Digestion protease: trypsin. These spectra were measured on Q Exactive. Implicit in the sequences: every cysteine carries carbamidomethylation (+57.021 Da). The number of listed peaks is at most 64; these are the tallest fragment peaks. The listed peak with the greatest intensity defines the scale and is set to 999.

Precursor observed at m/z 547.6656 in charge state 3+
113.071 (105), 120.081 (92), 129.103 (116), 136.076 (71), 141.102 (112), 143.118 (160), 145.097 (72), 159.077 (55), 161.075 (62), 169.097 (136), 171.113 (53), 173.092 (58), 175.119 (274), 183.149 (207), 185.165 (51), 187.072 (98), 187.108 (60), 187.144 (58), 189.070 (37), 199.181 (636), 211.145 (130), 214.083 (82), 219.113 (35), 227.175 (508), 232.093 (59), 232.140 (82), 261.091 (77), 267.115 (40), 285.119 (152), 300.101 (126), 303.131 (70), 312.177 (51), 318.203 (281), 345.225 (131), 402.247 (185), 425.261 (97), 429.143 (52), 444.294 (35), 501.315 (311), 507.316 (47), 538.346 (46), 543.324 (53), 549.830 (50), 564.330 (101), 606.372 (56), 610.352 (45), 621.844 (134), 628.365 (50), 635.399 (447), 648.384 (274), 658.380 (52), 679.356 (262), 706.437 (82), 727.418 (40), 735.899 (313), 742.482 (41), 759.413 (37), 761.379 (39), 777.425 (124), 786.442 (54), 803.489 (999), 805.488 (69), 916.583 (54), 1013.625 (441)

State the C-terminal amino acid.
Arginine, symbol R.

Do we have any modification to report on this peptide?
No modification to report.

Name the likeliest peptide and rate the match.
1. LLVSGSAPLPAPILHR [0.99]

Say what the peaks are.
internal AP-CO: 141.102
internal SA: 159.077
internal AP: 169.097
y1: 175.119
internal PL-CO: 183.149
internal VS: 187.108
a2: 199.181
internal PL: 211.145
internal SGS-H2O: 214.083
b2: 227.175
internal SGS: 232.093
internal SGSA: 303.131
y2: 312.177
y5^2+: 318.203
y7^2+: 402.247
y3: 425.261
y9^2+: 507.316
y4: 538.346
b7-H2O: 610.352
b7: 628.365
y5: 635.399
y13^2+: 658.380
y6: 706.437
y7: 803.489
y9: 1013.625

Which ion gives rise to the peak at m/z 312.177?
m/z 312.177 represents y2, namely the last 2 residues (HR), charge 1+.

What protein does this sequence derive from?
Fatty acid synthase (Acyl-CoA synthase) (FRAAL4918, Q0RG30), residues 255 to 270.

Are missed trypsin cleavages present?
No missed sites.